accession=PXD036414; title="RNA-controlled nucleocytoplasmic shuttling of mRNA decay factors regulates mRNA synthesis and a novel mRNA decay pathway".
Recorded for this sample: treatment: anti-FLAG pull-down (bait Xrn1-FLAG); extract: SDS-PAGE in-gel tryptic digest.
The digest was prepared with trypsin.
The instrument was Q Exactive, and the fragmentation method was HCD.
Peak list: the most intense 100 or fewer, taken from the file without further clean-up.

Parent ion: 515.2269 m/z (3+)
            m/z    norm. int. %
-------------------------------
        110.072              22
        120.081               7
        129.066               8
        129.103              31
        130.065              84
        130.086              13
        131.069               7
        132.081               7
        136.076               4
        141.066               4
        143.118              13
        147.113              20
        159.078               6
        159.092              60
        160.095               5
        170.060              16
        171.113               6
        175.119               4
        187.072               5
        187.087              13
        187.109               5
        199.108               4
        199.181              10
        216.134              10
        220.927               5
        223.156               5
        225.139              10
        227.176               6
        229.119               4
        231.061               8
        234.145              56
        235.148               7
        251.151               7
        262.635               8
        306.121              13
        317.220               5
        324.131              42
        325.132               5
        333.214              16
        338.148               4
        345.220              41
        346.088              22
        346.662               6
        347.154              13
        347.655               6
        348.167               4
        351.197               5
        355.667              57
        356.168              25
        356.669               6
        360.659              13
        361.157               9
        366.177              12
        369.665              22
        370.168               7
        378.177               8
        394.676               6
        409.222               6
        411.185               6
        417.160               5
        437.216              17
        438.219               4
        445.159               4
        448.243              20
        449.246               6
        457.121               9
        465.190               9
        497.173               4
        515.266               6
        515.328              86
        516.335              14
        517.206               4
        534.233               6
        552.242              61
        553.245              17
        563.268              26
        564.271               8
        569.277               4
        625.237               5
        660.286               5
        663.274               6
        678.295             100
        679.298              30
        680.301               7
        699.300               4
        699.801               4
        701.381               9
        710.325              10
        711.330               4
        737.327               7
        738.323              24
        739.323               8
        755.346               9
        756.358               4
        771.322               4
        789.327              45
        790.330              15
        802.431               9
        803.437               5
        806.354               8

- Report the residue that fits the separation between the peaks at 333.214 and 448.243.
  They sit 115.029 apart, and that matches aspartate (D) (residue mass 115.027).

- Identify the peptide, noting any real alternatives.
  GEHIDWQDDDVSK, probability 99%

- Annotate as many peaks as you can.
  imm H 110.072, y1-H2O 129.103, y1-NH3 130.086, y1 147.113, a2 159.078, imm W 159.092, imm W 13C 160.095, b2 187.072, int. VS 187.109, y2-H2O 216.134, int. HI-CO 223.156, int. ID 229.119, int. DD 231.061, y2 234.145, y2 13C 235.148, int. HI 251.151, b3-H2O 306.121, b3 324.131, b3 13C 325.132, y3 333.214, int. DDD 346.088, b6-H2O++ 360.659, b6-H2O++ 13C 361.157, int. HID 366.177, b6++ 369.665, b6++ 13C 370.168, y7-H2O++ 394.676, a4 409.222, int. DDVS 417.160, b4 437.216, b4 13C 438.219, int. DDDV 445.159, y4 448.243, y4 13C 449.246, b5-H2O 534.233, b5 552.242, b5 13C 553.245, y5 563.268, y5 13C 564.271, y6-H2O 660.286, y6 678.295, y6 13C 679.298, y6 13C2 680.301, a6 710.325, a6 13C 711.330, b6 738.323, b6 13C 739.323, y7-NH3 789.327, y7-NH3 13C 790.330, y7 806.354

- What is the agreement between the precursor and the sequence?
  Calculated m/z 515.2268 implies an error of +0.1 ppm.

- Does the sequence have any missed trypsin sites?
  None.

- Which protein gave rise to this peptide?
  Enhancer of mRNA-decapping protein 3 (EDC3, P39998), residues 86 to 98.

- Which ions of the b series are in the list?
  b2, b3, b4, b5 and b6.